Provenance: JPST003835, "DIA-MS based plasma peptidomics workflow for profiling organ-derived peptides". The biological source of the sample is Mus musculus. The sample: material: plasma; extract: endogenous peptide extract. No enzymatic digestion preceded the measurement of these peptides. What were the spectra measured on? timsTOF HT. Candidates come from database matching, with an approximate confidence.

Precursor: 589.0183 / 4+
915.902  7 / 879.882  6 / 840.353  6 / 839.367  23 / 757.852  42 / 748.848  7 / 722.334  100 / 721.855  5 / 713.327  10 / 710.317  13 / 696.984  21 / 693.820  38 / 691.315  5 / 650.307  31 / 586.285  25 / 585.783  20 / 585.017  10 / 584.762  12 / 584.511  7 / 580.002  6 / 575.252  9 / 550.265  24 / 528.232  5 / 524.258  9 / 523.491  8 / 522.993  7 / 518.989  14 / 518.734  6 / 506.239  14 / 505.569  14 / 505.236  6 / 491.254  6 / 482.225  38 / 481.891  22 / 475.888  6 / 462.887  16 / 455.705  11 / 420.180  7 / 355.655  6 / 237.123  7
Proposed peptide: TYKMADEAGSEAHREGETRNT
Assignment confidence: 99%
Other possibilities: -
Formula: C94H149N31O38S | Calculated mass: 2352.0401 Da | Bond coverage: 11 of 20 | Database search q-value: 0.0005 | Species: Mus musculus | Neutral mass: 2352.044 Da | Residues whose order the peaks leave open: T1-Y2, K3-M4, H13-E17, T18-T21
Peaks accounted for:
915.902  7 unassigned / 879.882  6 y16²⁺ / 840.353  6 unassigned / 839.367  23 b7 / 757.852  42 y14²⁺ / 748.848  7 y14-H2O²⁺ / 722.334  100 y13²⁺ / 721.855  5 unassigned / 713.327  10 y13-H2O²⁺ / 710.317  13 b6 / 696.984  21 y19³⁺ / 693.820  38 y12²⁺ / 691.315  5 unassigned / 650.307  31 y11²⁺ / 586.285  25 y10²⁺ M+1 / 585.783  20 y10²⁺ / 585.017  10 prec-NH3⁴⁺ M+1 / 584.762  12 prec-NH3⁴⁺ / 584.511  7 prec-H2O⁴⁺ / 580.002  6 unassigned / 575.252  9 unassigned / 550.265  24 y9²⁺ / 528.232  5 unassigned / 524.258  9 b4 / 523.491  8 unassigned / 522.993  7 y19⁴⁺ / 518.989  14 unassigned / 518.734  6 unassigned / 506.239  14 b4-H2O / 505.569  14 y14³⁺ / 505.236  6 unassigned / 491.254  6 y4 / 482.225  38 unassigned / 481.891  22 y13³⁺ / 475.888  6 unassigned / 462.887  16 y12³⁺ / 455.705  11 b8²⁺ / 420.180  7 b7²⁺ / 355.655  6 unassigned / 237.123  7 a2